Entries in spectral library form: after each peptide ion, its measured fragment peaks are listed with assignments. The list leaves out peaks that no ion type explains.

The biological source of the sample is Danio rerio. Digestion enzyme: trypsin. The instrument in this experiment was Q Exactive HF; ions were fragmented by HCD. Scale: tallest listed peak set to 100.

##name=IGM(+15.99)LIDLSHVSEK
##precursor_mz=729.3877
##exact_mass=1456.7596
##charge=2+
m/z,Intensity,Ion
110.072,8,imm. H
129.102,15,y1-H2O
130.087,6,y1-NH3
147.113,15,y1
171.113,9,b2
205.065,16,internal GM(+15.99)
233.132,12,internal M(+15.99)L-CO
254.151,9,b3-CH4SO
258.145,5,y2-H2O
261.128,7,internal M(+15.99)L
276.155,4,y2
318.148,77,b3
363.188,28,y3
367.234,7,b4-CH4SO
374.213,4,internal M(+15.99)LI
403.235,19,a4
431.233,28,b4
453.211,4,internal DLSH
462.256,11,y4
480.318,6,b5-CH4SO
516.323,8,a5
544.316,8,b5
570.819,5,y10²⁺
599.311,13,y5
612.338,12,y11-CH4SO²⁺
640.846,14,y12-CH4SO²⁺
644.338,14,y11²⁺
659.342,6,b6
672.847,21,y12²⁺
686.350,30,y6
697.393,40,precursor-CH4SO²⁺
799.431,29,y7
896.444,7,y8-H2O
914.462,100,y8
996.522,5,b9
1027.544,77,y9
1140.630,42,y10
1344.685,7,y12
Confidence: high, 99%

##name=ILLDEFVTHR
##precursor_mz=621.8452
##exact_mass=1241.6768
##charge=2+
m/z,Intensity,Ion
110.072,12,imm. H
120.081,26,imm. F
175.120,21,y1
183.112,4,internal VT-H2O
199.181,84,a2
201.124,6,internal VT
227.176,65,b2
229.119,7,internal LD
245.077,4,internal DE
277.116,3,internal EF
312.180,8,y2
342.202,7,internal LLD
358.162,5,internal LDE
392.147,3,internal DEF
413.226,14,y3
452.223,4,y7²⁺
452.725,4,y7²⁺ 13C
455.291,3,b4
471.246,3,internal LLDE
505.233,4,internal LDEF
508.760,18,y8²⁺
512.295,14,y4
565.305,13,y9²⁺
659.364,25,y5
770.393,4,y6-H2O
788.406,32,y6
903.434,70,y7
1016.517,100,y8
1129.609,16,y9
Confidence: high, 99%